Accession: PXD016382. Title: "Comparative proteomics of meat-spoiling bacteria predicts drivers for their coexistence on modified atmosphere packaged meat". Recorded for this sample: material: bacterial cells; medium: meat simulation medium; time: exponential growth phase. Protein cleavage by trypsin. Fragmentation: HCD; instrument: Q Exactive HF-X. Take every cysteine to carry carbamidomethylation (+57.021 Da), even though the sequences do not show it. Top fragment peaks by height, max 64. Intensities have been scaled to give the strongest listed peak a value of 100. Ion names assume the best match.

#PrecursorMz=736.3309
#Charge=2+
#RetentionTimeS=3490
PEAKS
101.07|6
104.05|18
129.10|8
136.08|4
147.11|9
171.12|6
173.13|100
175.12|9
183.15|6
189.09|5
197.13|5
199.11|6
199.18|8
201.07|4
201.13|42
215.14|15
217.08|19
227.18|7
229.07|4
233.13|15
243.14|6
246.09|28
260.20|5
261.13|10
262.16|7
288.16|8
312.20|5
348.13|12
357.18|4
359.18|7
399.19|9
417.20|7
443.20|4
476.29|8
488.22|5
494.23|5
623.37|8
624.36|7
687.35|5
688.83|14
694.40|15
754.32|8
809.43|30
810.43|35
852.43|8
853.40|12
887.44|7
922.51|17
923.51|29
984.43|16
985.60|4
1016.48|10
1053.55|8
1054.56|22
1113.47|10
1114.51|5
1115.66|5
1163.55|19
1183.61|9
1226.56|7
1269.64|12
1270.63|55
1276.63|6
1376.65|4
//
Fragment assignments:
mz,ion
104.05,imm. M
129.10,y1-H2O
147.11,y1
229.07,b2-NH3
246.09,b2
359.18,b3
488.22,b4
494.23,y4
754.32,y6
853.40,y7
984.43,y8
1113.47,y9
1226.56,y10
Candidates, best first:
#1 MNLEMVMEMTDK, probability 90%
Modifications: none | Molecular formula: C59H102N14O21S4 | Calculated mass: 1470.6227 Da | Bond coverage: 7 of 11 | Taxon: Carnobacterium divergens | Order not fixed by the main ion series: M1-N2, M7-E8, M9-D11
Further peaks fit a co-eluting peptide: TVSEMIDAFTISR (2+, m/z 735.38): y1 175.12, b2 201.13, y2 262.16, b3 288.16, b4 417.20, y4 476.29, y6 694.40, y7 809.43, y8 922.51, y9 1053.55, y11 1269.64